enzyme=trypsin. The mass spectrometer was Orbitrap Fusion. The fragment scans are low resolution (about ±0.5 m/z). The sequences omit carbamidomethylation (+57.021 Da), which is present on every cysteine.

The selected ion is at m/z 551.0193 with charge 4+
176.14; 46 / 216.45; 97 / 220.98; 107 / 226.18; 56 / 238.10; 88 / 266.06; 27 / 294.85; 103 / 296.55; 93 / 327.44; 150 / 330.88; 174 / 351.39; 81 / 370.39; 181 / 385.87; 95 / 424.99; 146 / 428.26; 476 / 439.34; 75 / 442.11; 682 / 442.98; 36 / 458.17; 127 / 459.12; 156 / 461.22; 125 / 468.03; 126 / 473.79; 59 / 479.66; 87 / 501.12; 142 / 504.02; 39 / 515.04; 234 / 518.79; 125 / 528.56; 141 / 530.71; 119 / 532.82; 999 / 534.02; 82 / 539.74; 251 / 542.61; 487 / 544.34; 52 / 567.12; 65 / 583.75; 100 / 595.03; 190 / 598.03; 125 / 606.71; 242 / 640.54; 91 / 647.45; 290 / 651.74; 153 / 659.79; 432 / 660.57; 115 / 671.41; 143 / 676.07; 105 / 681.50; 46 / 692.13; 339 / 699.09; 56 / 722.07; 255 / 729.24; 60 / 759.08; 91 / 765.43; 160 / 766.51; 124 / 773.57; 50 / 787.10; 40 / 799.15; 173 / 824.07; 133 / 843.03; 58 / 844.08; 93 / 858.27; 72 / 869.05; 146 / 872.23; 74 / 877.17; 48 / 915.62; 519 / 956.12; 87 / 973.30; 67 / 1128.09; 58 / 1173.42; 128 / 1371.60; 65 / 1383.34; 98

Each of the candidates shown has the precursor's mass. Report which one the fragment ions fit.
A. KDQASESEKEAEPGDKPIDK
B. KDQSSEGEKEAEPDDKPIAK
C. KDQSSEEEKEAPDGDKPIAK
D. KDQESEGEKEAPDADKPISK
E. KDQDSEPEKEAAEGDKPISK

Option B, KDQSSEGEKEAEPDDKPIAK.

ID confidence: 0.99
What each peak is: 428.26 is y(4), 671.41 is y(6), 542.61 is y(10)^2, 606.71 is y(11)^2, 872.23 is y(16)^2, 915.62 is y(17)^2, 692.13 is y(19)^3, 459.12 is b(4), 595.03 is b(11)^2, 659.79 is b(12)^2, 226.18 is b(2)-H2O, 442.11 is b(4)-NH3 or y(8)^2